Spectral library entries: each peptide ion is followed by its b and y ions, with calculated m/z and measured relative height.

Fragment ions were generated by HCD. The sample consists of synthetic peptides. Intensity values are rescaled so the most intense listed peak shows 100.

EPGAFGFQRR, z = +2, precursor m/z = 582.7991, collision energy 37
175.119	34	y1
227.103	2	b2
284.124	2	b3
405.722	5	y6++
441.241	2	y7++
469.751	12	y8++
518.278	100	y9++
663.369	3	y5
810.437	2	y6
938.495	7	y8
990.479	7	b9

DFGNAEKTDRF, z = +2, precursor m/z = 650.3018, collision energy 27
166.086	50	y1
263.103	31	b2
322.187	16	y2
434.167	18	b4
490.743	22	y8++
505.204	23	b5
519.254	67	y9++
538.262	30	y4
592.788	100	y10++
634.247	15	b6
666.357	35	y5
795.400	36	y6
866.437	30	y7
1037.501	33	y9

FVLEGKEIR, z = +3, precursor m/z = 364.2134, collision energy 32
175.119	24	y1
209.126	1	y3++
247.144	9	b2
273.174	3	y4++
288.203	55	y2
301.685	22	y5++
360.228	1	b3
366.206	14	y6++
417.246	36	y3
422.748	30	y7++
472.282	4	y8++
545.341	8	y4
602.362	100	y5
731.405	69	y6
844.489	9	y7

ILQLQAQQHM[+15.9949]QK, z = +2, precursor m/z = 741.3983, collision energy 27
147.113	8	y1
227.175	34	b2
275.171	8	y2
355.234	100	b3
422.207	29	y3
468.318	24	b4
507.743	8	y8++
559.266	34	y4
564.285	35	y9++
596.377	12	b5
628.314	89	y10++
667.414	15	b6
668.346	3	b11++
684.856	59	y11++
687.324	23	y5
795.472	8	b7
815.383	31	y6
886.420	78	y7
923.531	10	b8
1014.479	64	y8
1060.590	11	b9
1127.563	65	y9
1207.625	8	b10
1255.621	22	y10
1335.684	3	b11

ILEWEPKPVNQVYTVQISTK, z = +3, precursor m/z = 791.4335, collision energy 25
147.113	5	y1
227.175	80	b2
248.160	5	y2
335.193	16	y3
338.205	2	y6++
356.218	44	b3
448.277	7	y4
470.261	8	y8++
497.274	3	b8++
542.297	12	b4
576.335	16	y5
603.830	3	b10++
667.859	27	b11++
671.340	33	b5
675.404	17	y6
717.393	13	b12++
738.906	6	y13++
768.393	2	b6
776.451	39	y7
802.954	2	y14++
851.480	57	y15++
898.983	3	b15++
916.002	16	y16++
939.515	100	y8
1009.041	22	y17++
1038.583	17	y9
1073.563	30	y18++
1130.105	4	y19++
1166.642	3	y10
1206.652	5	b10
1334.710	5	b11
1433.779	3	b12
1476.806	6	y13

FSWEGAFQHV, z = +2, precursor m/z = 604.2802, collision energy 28
118.086	1	y1
235.108	20	b2
255.145	30	y2
383.204	7	y3
421.187	6	b3
487.230	17	y8++
530.272	17	y4
530.746	2	y9++
545.741	1	b9++
550.230	6	b4
601.309	11	y5
658.331	100	y6
678.288	1	b6
787.373	64	y7
953.415	1	b8
973.453	41	y8
1060.485	27	y9

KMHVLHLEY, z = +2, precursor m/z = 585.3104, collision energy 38
182.081	71	y1
260.143	17	b2
311.124	7	y2
373.710	100	b6++
397.202	20	b3
424.208	5	y3
430.252	20	b7++
455.743	9	y7++
494.773	11	b8++
496.270	22	b4
521.263	7	y8++
561.267	44	y4
609.354	36	b5
674.351	13	y5
746.413	70	b6
773.419	7	y6
859.497	7	b7
910.478	16	y7
988.540	2	b8
1041.519	7	y8